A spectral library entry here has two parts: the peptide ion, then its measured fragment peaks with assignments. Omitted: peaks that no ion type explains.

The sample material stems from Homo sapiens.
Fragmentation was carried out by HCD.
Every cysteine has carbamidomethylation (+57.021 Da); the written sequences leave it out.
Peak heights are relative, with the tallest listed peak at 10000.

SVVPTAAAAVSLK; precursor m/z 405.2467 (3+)
115.087[2833] <AA-CO internal>,129.103[2435] <y1-H2O>,130.087[1951] <y1-NH3>,143.082[2723] <AA internal>,143.118[786] <AV-CO internal>,
147.114[5133] <y1>,159.114[10000] <a2>,171.114[2426] <AV internal>,181.098[2585] <PT-H2O internal>,187.109[7422] <b2>,
199.109[2062] <PT internal>,214.120[526] <AAA internal>,242.152[475] <AAV internal>,252.135[2576] <PTA-H2O internal>,260.198[2095] <y2>,
270.146[2503] <PTA internal>,286.177[1757] <b3>,341.185[1893] <PTAA internal>,347.231[4648] <y3>,357.214[449] <y8-NH3^2>,
446.299[4371] <y4>,464.781[2754] <y10^2>,466.270[544] <b5-H2O>,517.338[5851] <y5>,537.303[804] <b6-H2O>,
555.318[680] <b6>,588.373[6378] <y6>,659.410[3290] <y7>,730.450[1609] <y8>,831.494[2311] <y9>
Conf.: 0.99

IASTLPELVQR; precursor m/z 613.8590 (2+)
86.097[8408] <imm(L/I)>,101.071[1752] <imm(Q)>,102.055[296] <imm(E)>,157.133[1931] <a2>,175.119[586] <y1>,
185.128[2330] <b2>,254.149[312] <b3-H2O>,272.159[467] <b3>,345.214[277] <a4>,355.197[1600] <b4-H2O>,
371.216[1541] <y6^2>,373.207[831] <b4>,468.281[364] <b5-H2O>,515.330[596] <y4>,644.371[293] <y5>,
741.425[10000] <y6>,854.510[972] <y7>,955.562[703] <y8>,1042.591[2206] <y9>,1113.632[667] <y10>
Conf.: 0.99

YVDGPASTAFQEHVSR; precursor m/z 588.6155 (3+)
127.087[237] <GP-CO internal>,136.076[8936] <imm(Y)>,141.102[466] <PA-CO internal>,155.081[464] <GP internal>,169.097[521] <PA internal>,
175.119[739] <y1>,187.108[126] <VS internal>,226.118[513] <GPA internal>,235.144[10000] <a2>,238.119[306] <PAS-H2O internal>,
256.130[459] <PAS internal>,262.150[1080] <y2>,263.138[1644] <b2>,270.108[1592] <DGP internal>,272.124[135] <VDG internal>,
313.149[682] <GPAS internal>,341.145[725] <DGPA internal>,361.218[777] <y3>,378.165[606] <b3>,451.727[339] <y7^2>,
487.246[331] <y8^2>,498.278[1696] <y4>,537.768[609] <y9^2>,572.285[243] <y10-H2O^2>,581.285[1437] <y10^2>,
616.805[579] <y11^2>,627.319[1791] <y5>,656.324[425] <y12-H2O^2>,665.329[1934] <y12^2>,684.833[252] <y13-H2O^2>,
685.336[333] <y13-H2O^2 iso1>,693.841[1311] <y13^2>,738.358[308] <y6-NH3>,742.346[424] <y14-H2O^2>,742.847[468] <b14-H2O^2>,
751.353[1682] <y14^2>,755.377[1919] <y6>,902.446[3721] <y7>,973.483[3113] <y8>,1074.532[3015] <y9>,
1143.551[271] <y10-H2O>,1161.564[2876] <y10>,1232.604[974] <y11>
Conf.: 0.99

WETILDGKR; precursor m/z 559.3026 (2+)
159.091[3962] <imm(W)>,175.119[1390] <y1>,187.143[683] <TI-CO internal>,215.138[339] <TI internal>,288.133[1674] <a2>,
303.213[117] <y2>,316.128[2783] <b2>,360.234[3718] <y3>,392.736[327] <y7-H2O^2>,399.166[738] <b3-H2O>,
401.741[745] <y7^2>,417.175[1216] <b3>,466.262[141] <y8^2>,475.262[1432] <y4>,512.249[395] <b4-H2O>,
550.301[591] <prec-H2O^2>,550.790[3501] <prec-NH3^2>,588.345[4255] <y5>,701.428[2651] <y6>,784.460[152] <y7-H2O>,
802.475[10000] <y7>,913.508[718] <y8-H2O>,931.516[2949] <y8>
Conf.: 0.99

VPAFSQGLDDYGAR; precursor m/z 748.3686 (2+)
120.082[1038] <imm(F)>,136.076[179] <imm(Y)>,141.103[2107] <PA-CO internal>,169.098[5337] <PA internal>,169.135[3096] <a2>,
175.120[1414] <y1>,191.119[253] <AF-CO internal>,197.130[3677] <b2>,207.114[124] <FS-CO internal>,216.100[184] <SQ internal>,
219.115[270] <AF internal>,235.109[163] <FS internal>,250.155[164] <b3-H2O>,268.167[3665] <b3>,286.152[210] <y3-NH3>,
303.180[892] <y3>,316.168[3521] <PAF internal>,387.241[1759] <a4>,403.199[736] <PAFS internal>,415.237[1373] <b4>,
449.218[253] <y4-NH3>,466.244[6387] <y4>,484.258[170] <b5-H2O>,488.729[274] <y9-H2O^2>,502.269[515] <b5>,
531.259[1231] <PAFSQ internal>,581.272[2791] <y5>,605.787[173] <y11-H2O^2>,614.788[157] <y11^2>,615.290[175] <y11^2 iso1>,
630.330[497] <b6>,689.829[632] <y13-H2O^2>,690.325[1215] <y13-NH3^2>,696.297[2491] <y6>,698.833[10000] <y13^2>,
739.360[340] <prec-H2O^2>,739.855[661] <prec-NH3^2>,800.435[207] <b8>,809.387[1332] <y7>,866.406[8130] <y8>,
915.470[256] <b9>,976.455[632] <y9-H2O>,977.442[1788] <y9-NH3>,994.468[2705] <y9>,1030.485[835] <b10>,
1063.480[602] <y10-H2O>,1081.498[9985] <y10>,1210.550[296] <y11-H2O>,1211.546[525] <y11-NH3>,1228.570[5640] <y11>,
1282.567[249] <y12-NH3>,1299.604[6016] <y12>,1396.661[925] <y13>,1397.669[1104] <y13 iso1>
Conf.: 0.99